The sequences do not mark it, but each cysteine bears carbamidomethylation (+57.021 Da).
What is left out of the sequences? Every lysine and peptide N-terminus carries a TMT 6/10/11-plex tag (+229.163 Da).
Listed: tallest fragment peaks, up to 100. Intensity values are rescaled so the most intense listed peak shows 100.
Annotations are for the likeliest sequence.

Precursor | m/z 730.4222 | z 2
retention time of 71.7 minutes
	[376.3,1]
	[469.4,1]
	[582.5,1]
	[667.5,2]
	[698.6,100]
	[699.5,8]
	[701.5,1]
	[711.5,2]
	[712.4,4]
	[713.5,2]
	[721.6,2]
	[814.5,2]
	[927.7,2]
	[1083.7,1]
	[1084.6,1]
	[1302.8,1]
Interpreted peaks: y1 +K = 376.3, y3 +YQ = 667.5, b7 = 1084.6
Candidate peptides:
1. M[Oxidation]GVLFYQK, good, 90%
Precursor mass error: -0.8 ppm
Matched intensity: 4%
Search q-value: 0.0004
Precursor neutral mass: 1458.830 Da
Order not shown by the fragments: M1-F5, Y6-Q7

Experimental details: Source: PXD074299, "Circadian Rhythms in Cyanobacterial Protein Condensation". The sample analysed here came from Synechococcus elongatus PCC 7942 = FACHB-805. Conditions of this sample: strain: PCC 7942; time: dusk; extract: soluble supernatant fraction. The protein sample was treated with trypsin for digestion. MS2 spectra: CID, acquired on Orbitrap Fusion Lumos. Fragment tolerance: 0.5 m/z.